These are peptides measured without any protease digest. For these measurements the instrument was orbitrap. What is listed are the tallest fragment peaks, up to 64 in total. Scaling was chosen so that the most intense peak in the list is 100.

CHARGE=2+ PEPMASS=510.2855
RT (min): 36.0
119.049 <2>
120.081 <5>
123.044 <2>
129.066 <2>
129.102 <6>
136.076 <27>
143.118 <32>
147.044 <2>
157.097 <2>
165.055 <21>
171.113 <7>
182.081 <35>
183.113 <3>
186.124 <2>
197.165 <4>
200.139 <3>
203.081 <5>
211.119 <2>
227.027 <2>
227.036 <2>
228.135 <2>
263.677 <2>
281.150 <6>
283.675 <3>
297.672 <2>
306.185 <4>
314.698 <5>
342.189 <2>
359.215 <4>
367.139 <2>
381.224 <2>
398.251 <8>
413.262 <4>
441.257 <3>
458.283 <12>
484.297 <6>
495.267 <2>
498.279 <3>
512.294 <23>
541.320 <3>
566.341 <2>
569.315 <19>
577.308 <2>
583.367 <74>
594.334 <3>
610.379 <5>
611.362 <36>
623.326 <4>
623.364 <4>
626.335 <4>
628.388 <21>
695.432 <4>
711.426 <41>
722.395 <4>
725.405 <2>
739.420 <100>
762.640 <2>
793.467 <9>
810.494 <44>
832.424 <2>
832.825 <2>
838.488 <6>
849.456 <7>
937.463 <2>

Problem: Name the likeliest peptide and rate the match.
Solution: GLARNVQVY (very high)

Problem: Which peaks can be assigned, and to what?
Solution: Imm-Y = 136.076 | a2 = 143.118 | b2 = 171.113 | y1 = 182.081 | VQ-CO internal = 200.139 | VQ internal = 228.135 | y2 = 281.150 | b6-NH3++ = 297.672 | b6++ = 306.185 | ARN internal = 342.189 | b4-NH3 = 381.224 | b4 = 398.251 | ARNV internal = 441.257 | a5 = 484.297 | b5-NH3 = 495.267 | RNVQ internal = 498.279 | b5 = 512.294 | a6 = 583.367 | b6-NH3 = 594.334 | b6 = 611.362 | a7 = 711.426 | b7-NH3 = 722.395 | b7 = 739.420 | a8 = 810.494 | y7-NH3 = 832.424 | b8 = 838.488 | y7 = 849.456

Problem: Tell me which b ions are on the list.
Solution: b2, b4, b5, b6, b7 and b8.

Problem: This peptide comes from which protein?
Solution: Collagen alpha-1(XII) chain (COL12A1, Q99715), residues 1935 to 1943.

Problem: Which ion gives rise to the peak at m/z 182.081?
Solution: m/z 182.081, ion y1, the last residue (Y), charge 1+.